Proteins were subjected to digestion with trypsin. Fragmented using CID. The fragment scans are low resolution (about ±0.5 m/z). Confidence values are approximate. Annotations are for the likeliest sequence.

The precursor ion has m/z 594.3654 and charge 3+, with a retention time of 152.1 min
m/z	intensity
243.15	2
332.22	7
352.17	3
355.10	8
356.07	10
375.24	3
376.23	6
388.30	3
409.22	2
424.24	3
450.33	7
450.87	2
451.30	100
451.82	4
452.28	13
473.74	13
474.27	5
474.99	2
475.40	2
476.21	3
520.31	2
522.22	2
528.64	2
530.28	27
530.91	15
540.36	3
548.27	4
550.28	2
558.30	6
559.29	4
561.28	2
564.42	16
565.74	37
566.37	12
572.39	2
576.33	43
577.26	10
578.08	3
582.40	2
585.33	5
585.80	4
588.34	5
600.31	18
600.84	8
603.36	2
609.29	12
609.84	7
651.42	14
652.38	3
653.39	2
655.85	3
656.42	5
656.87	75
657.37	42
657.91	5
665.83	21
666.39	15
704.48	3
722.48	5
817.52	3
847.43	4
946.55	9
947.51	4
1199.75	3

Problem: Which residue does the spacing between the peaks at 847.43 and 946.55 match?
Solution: Gap 99.12: valine (V), residue mass 99.07.

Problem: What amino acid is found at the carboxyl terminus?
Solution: Lysine [K].

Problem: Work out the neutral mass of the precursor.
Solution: Using (m/z − 1.00728) × 3, the mass is 1780.074 Da.

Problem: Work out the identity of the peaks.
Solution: 451.30 [y1], 656.87 [b9-H2O++], 576.33 [a2], 565.74 [b7++], 530.28 [b6++], 665.83 [b9++], 600.31 [b8-H2O++], 564.42 [y2], 651.42 [y3], 473.74 [b5++], 609.29 [b8++], 946.55 [b5], 722.48 [y4], 847.43 [b4], 947.51 [b5 isotope], 704.48 [y4-H2O], 652.38 [y3 isotope]

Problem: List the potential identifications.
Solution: (tmtpro)-LWNEVLASLK(tmtpro) - 0.99

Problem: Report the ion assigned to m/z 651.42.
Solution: The m/z 651.42 peak is y3, meaning the last 3 residues (SLK), charge 1+.